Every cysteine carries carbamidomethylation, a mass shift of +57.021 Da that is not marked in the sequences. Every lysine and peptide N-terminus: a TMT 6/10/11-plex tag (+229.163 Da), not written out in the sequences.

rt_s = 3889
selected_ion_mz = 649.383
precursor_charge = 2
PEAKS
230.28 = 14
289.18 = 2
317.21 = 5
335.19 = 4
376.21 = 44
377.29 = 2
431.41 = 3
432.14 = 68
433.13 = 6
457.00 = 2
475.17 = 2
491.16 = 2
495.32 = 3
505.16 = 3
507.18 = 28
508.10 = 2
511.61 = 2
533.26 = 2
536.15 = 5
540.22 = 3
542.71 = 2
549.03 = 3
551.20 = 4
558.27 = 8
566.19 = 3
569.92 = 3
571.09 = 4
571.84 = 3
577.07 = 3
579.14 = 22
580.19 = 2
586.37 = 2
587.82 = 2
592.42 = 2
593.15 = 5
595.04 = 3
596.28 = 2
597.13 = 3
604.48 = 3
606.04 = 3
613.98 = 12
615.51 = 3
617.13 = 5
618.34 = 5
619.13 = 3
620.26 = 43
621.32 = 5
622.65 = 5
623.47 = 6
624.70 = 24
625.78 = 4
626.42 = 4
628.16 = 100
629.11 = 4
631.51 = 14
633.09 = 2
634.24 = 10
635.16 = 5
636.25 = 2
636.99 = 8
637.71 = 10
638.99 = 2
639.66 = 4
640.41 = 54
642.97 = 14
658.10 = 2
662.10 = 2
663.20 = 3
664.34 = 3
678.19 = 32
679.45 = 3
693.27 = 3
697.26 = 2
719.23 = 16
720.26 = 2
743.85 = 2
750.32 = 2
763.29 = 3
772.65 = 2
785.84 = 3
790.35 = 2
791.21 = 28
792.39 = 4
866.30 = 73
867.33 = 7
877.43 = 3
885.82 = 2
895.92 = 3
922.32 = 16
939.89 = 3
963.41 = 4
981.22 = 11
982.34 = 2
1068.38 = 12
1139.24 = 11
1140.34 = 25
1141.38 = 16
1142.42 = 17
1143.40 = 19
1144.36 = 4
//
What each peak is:
- y1, 376.21
- y2, 507.18
- y3, 620.26
- y4, 719.23
- y5, 866.30
- y6, 981.22
- b2, 432.14
- b3, 579.14
- b4, 678.19
- b5, 791.21
- b6, 922.32
- y6-H2O, 963.41
- a1, 289.18
- a3, 551.20
- prec-H2O 2+, 640.41
- y1 iso1, 377.29
- b2 iso1, 433.13
- y2 iso1, 508.10
- b3 iso1, 580.19
- y3 iso1, 621.32
- y4 iso1, 720.26
- b5 iso1, 792.39
- y5 iso1, 867.33
- y6 iso1, 982.34
Best candidate: SDFVLMK
Assignment confidence: 0.99
PTMs: only the fixed ones; Bond coverage: 6 of 6; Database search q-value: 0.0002; Neutral mass: 1296.751 Da; Order not shown by the fragments: none

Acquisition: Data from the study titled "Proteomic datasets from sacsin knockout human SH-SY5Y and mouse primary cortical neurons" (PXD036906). Material from Mus musculus was analysed. Proteins were digested with trypsin. Peptide fragmentation: CID. Fragment tolerance: 0.5 m/z.